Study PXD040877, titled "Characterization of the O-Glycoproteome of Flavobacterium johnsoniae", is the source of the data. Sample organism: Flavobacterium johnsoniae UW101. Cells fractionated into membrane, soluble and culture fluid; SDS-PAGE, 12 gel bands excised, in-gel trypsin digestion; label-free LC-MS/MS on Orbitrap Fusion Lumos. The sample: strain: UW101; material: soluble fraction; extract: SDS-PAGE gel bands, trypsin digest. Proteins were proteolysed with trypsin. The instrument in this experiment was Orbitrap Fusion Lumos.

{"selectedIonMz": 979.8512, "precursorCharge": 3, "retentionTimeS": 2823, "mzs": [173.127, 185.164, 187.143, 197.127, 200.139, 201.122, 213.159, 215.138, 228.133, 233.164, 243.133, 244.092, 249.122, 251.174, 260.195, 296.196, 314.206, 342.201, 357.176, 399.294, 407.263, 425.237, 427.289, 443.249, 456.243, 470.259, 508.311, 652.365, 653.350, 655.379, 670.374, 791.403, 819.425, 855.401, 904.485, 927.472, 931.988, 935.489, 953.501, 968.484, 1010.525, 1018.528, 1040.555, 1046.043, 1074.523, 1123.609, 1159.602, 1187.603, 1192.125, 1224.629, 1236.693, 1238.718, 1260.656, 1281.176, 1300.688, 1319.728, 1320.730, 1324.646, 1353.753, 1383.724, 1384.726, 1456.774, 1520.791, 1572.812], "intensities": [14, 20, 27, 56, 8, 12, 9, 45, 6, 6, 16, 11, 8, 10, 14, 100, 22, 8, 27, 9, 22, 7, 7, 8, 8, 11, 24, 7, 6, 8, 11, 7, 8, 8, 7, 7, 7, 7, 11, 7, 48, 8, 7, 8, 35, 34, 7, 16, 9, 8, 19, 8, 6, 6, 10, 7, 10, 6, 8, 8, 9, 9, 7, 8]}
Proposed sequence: ITVIENILDKVDHM(+15.99)IIGGGM(+15.99)TFTFIK (high)
Mods: oxidation on M14 and oxidation on M20
Calculated monoisotopic mass: 2936.5391 Da
Share of listed intensity explained: 81%
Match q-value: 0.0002
Protein match: Phosphoglycerate kinase (pgk, A1E5U7)
Location: 202-227
Taxon: Flavobacterium johnsoniae
Neutral mass: 2936.532 Da
Order taken from the database: I1-T2, E5-N6, I7-V11, H13-M14, G17-T21, I25-K26
Explained peaks: 173.13 -> internal-TV-28, 185.16 -> internal-VI-28, 187.14 -> a2, 197.13 -> b2-18, 200.14 -> internal-NI-28, 201.12 -> internal-TV, 213.16 -> internal-VI, 215.14 -> b2, 228.13 -> internal-NI, 243.13 -> internal-IE, 244.09 -> internal-EN, 249.12 -> internal-TF, 260.20 -> y2, 296.20 -> b3-18, 314.21 -> b3, 342.20 -> internal-VIE, 357.18 -> internal-IEN, 399.29 -> a4, 407.26 -> y3, 427.29 -> b4, 443.25 -> internal-TVIE, 456.24 -> internal-VIEN, 470.26 -> internal-IENI, 508.31 -> y4, 652.37 -> b6-18, 653.35 -> b6-17, 655.38 -> y5, 670.37 -> b6, 819.43 -> b14^2+, 953.50 -> y9-64, 1010.53 -> y10-64, 1074.52 -> y10, 1123.61 -> y11-64, 1187.60 -> y11, 1236.69 -> y12-64, 1238.72 -> b11, 1300.69 -> y12, 1353.75 -> b12, 1383.72 -> y13-64, 1384.73 -> y13-64 iso1, 1520.79 -> y14-64